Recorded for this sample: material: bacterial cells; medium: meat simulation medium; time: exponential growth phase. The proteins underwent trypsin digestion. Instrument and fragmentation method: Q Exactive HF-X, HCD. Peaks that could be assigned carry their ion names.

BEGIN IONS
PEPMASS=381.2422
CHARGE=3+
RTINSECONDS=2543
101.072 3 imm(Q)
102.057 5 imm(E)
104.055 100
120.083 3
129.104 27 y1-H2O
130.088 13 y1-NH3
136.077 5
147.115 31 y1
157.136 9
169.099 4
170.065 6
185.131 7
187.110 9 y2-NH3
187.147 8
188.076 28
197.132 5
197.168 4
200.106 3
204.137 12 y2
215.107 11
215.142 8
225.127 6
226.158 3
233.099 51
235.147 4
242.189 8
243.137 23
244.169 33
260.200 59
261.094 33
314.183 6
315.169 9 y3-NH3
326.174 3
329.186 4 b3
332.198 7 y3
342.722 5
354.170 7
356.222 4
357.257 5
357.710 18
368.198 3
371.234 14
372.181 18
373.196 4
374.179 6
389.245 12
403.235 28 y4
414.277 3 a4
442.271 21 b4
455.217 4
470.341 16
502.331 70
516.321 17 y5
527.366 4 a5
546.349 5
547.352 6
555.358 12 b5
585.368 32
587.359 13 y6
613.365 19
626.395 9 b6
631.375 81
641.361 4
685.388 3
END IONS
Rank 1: KAELLALAQGK (99%)
Chemical formula: C51H92N14O15
Matched intensity: 23%
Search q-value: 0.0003
Protein: RNA polymerase sigma factor SigA (rpoD, A0AB35G0F0)
Residues: 30-40
Taxon: Leuconostoc gelidum